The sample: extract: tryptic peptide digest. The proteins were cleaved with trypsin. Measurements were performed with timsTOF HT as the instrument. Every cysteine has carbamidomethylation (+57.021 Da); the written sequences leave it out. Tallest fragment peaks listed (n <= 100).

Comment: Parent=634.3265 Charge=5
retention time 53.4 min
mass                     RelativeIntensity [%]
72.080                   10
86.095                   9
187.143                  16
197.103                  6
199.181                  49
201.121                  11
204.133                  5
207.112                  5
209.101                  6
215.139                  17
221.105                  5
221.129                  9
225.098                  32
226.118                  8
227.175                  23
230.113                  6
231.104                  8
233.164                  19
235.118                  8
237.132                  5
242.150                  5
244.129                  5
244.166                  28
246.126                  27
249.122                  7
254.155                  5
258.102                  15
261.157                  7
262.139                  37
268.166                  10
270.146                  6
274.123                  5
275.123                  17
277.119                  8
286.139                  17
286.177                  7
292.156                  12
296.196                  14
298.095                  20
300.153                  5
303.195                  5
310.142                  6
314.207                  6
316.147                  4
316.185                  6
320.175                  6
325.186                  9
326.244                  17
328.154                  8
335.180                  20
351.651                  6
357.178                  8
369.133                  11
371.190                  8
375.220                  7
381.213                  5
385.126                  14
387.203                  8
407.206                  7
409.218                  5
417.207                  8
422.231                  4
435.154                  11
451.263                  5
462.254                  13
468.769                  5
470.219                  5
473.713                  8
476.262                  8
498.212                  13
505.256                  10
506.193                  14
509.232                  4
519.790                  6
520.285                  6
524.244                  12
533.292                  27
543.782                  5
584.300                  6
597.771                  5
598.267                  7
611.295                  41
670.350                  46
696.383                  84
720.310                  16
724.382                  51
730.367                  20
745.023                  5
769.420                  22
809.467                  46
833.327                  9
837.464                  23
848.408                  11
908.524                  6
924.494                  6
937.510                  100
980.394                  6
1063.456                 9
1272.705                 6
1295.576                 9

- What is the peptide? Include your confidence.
  LLSHCLLVTLACHHPTEFTPAVHASLDK (confidence 99%)

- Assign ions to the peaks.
  y9 937.51; a6 696.38; b6 724.38; a2 199.18; a7 809.47; y6 670.35; b5 611.30; y2 262.14; y5 533.29; b7 837.46; b2 227.18; y7 769.42; internal LLV 326.24; internal SHC 385.13; internal ACHH 506.19; b3-18 296.20; y4 462.25; internal LSHC 498.21; internal CHH 435.15; internal ACH 369.13; imm(V) 72.08; internal PAV 268.17; imm(L/I) 86.10; internal CLL 387.20; internal PAVHA 476.26; internal TLA 286.18; y3 375.22; internal TPA 270.15; b3 314.21; b4 451.26; b8(2+) 468.77; internal HASL 409.22; y2-18 244.13; internal SLD 316.15

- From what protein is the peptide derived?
  Hemoglobin subunit alpha (HBA, P60529, Canis lupus), residues 100 to 127; it is shared, with other genes numbering 7.

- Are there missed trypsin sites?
  None were missed.

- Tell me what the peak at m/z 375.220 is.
  Ion: y3. m/z: 375.220. Corresponds to the last 3 residues (LDK), charge 1+.